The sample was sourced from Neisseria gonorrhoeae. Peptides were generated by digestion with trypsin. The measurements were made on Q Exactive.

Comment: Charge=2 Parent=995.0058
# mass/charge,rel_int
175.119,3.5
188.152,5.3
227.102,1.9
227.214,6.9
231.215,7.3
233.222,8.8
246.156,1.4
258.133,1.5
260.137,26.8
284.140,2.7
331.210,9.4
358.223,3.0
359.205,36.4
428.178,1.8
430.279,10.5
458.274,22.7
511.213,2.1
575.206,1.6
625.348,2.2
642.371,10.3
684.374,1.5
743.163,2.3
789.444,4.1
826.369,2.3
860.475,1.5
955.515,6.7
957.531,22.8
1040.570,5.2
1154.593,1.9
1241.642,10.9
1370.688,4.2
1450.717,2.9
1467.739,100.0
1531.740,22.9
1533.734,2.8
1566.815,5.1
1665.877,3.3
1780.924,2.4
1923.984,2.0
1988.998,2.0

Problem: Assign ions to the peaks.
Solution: 175.119 = y1; 227.102 = int(PE); 246.156 = y2; 260.137 = b1; 284.140 = int(PW); 331.210 = a2; 359.205 = b2; 428.178 = int(PESN); 430.279 = a3; 458.274 = b3; 625.348 = y5-NH3; 642.371 = y5; 684.374 = b5; 789.444 = y6; 860.475 = y7; 957.531 = y8; 1040.570 = y9-CH4SO; 1241.642 = y11-CH4SO; 1370.688 = y12-CH4SO; 1467.739 = y13-CH4SO; 1531.740 = y13; 1566.815 = y14-CH4SO; 1665.877 = y15-CH4SO; 1988.998 = p

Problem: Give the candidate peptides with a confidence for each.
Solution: (itraq4)-DVVPESNM(ox)PAFPWLAR
Posterior probability: 0.99